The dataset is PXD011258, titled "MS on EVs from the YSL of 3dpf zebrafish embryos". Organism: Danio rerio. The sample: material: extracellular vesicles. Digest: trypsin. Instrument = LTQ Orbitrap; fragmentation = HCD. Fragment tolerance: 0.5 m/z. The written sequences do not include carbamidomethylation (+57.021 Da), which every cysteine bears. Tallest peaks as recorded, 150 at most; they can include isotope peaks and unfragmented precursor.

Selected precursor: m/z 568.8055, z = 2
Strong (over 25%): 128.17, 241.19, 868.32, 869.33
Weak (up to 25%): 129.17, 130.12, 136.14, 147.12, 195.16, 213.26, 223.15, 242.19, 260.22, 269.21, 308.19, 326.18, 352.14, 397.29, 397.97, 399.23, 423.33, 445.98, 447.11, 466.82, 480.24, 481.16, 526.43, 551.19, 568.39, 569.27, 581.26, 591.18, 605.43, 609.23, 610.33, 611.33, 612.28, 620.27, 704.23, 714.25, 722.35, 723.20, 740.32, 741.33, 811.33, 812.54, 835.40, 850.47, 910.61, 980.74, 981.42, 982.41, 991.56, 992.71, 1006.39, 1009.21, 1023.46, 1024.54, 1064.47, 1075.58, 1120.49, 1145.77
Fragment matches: a1+ at 128.17, immonium Y at 136.14, y1+ at 147.12, a2+ at 241.19, y2+ at 260.22, b2+ at 269.21, b3-H2O+ at 308.19, b3+ at 326.18, b4+ at 397.29, y3+ at 423.33, y4+ at 480.24, y4+ M+1 at 481.16, y5+ at 611.33, y5+ M+1 at 612.28, y6-H2O+ at 722.35, y6+ at 740.32, y6+ M+1 at 741.33, y7+ at 811.33, y8-H2O+ at 850.47, y8+ at 868.32, y8+ M+1 at 869.33, y9+ at 981.42, y9+ M+1 at 982.41
Proposed sequence: [+42.0106]-LLGAEMGYLK
P(correct): 90%
Calculated monoisotopic mass: 1135.5947 Da
Matched intensity: 77%
Bonds covered: 9 of 9
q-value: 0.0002
Species: Danio rerio